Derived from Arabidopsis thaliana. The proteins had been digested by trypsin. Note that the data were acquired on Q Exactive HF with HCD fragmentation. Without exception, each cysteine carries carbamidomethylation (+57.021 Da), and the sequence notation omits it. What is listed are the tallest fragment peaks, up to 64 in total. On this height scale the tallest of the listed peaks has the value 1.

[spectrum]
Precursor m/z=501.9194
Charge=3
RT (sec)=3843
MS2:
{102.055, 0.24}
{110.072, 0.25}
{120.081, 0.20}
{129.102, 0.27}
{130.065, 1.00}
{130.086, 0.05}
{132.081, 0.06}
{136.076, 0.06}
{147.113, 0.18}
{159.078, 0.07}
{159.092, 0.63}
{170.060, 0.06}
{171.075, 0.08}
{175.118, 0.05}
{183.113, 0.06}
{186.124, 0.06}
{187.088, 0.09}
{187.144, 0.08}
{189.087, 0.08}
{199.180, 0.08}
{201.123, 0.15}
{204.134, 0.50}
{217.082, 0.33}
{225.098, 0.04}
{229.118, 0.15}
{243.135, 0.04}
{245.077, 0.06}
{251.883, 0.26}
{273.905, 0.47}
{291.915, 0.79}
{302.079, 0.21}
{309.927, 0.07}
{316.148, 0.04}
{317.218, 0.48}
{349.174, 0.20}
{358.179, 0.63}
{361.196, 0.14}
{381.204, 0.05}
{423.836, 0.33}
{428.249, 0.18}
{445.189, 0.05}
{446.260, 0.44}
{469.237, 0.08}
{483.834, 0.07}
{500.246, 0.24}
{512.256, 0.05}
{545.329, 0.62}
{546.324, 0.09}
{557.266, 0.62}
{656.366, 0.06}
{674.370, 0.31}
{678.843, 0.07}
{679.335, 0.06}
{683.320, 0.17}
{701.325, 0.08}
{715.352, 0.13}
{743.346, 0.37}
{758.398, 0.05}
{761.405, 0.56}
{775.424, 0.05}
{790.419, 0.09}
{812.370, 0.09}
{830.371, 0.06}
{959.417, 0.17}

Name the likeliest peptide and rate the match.
ERVDGWSEVELGK 0.99

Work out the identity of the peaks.
a1 102.055
y1-H2O 129.102
y1-NH3 130.086
y1 147.113
Imm-W 159.092
y2-H2O 186.124
internal SE-CO 189.087
internal EV-CO 201.123
y2 204.134
internal SE 217.082
internal EV 229.118
internal EL 243.135
internal SEV 316.148
y3 317.218
y7²⁺ 381.204
y4-H2O 428.249
internal SEVE 445.189
y4 446.260
b4 500.246
y5 545.329
b5 557.266
y6-H2O 656.366
y6 674.370
y12-H2O²⁺ 678.843
a6 715.352
b6 743.346
y7 761.405
b7-H2O 812.370
b7 830.371
b8 959.417

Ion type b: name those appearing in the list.
b4, b5, b6, b7 and b8.